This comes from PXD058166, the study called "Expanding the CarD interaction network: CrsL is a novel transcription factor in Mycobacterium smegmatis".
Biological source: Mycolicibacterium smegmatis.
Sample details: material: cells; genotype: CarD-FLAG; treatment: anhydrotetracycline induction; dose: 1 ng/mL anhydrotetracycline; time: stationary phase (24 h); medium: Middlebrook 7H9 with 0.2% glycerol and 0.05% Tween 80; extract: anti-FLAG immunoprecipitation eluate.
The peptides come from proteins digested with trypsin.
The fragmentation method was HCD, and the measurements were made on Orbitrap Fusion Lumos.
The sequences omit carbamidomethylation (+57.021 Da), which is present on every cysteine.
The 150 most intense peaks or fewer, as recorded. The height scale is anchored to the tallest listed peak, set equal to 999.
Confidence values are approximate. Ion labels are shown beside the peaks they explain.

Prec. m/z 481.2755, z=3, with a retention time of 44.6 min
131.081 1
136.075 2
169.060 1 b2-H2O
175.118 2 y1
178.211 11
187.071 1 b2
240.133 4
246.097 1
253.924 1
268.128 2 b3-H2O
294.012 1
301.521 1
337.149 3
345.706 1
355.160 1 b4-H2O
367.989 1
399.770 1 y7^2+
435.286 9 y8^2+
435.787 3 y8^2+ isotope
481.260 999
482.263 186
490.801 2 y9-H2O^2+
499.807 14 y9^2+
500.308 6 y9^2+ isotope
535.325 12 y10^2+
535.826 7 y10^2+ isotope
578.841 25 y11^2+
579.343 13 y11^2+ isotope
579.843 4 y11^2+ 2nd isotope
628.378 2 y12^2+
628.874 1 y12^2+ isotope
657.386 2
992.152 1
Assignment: EGVSAEAALGLLRR - 99%
Calculated mass: 1440.8049 Da
Source protein: Inosine-5'-monophosphate dehydrogenase (guaB, I7G4D6)
Location: 234-247
Taxon: Mycolicibacterium smegmatis
Neutral mass: 1440.805 Da
Order not fixed by the main ion series: E1-G2, A8-R13